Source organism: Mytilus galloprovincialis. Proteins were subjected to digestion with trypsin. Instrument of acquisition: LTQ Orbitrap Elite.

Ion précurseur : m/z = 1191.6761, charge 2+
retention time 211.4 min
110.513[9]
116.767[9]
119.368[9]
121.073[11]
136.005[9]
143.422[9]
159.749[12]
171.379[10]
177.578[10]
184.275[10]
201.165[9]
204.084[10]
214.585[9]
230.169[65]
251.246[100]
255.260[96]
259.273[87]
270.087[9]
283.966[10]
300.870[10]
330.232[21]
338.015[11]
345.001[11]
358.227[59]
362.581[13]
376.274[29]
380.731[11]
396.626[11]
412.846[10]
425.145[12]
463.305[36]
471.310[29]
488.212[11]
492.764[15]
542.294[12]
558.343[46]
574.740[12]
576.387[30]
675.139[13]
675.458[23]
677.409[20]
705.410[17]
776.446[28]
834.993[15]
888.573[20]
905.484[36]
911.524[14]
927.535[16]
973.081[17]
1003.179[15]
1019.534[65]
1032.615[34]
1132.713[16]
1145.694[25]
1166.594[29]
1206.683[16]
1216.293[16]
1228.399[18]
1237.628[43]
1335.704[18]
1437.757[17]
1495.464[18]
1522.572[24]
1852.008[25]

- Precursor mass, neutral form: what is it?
  By the relation M = (m/z − 1.00728) × 2, M is 2381.338 Da.

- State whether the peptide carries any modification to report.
  Yes, specifically a TMT 6/10/11-plex tag on the N-terminus and a TMT 6/10/11-plex tag on K19.

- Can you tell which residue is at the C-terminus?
  That is lysine (K).

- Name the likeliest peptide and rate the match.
  1. (tmt)-QLSFAENFALSGAAAVISK(tmt) [0.99]

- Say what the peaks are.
  intact tag: 230.169
b7: 1019.534
b1: 358.227
b3: 558.343
b9: 1237.628
b6: 905.484
y2: 463.305
y9: 1032.615
y3: 576.387
b2: 471.310
y1: 376.274
b8: 1166.594
b5: 776.446
y10: 1145.694
y4: 675.458
a1: 330.232
y7: 888.573
b11: 1437.757
b4: 705.410

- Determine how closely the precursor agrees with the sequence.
  Since the calculated m/z is 1191.6753, the error works out to +0.7 ppm.

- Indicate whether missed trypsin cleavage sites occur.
  No missed sites.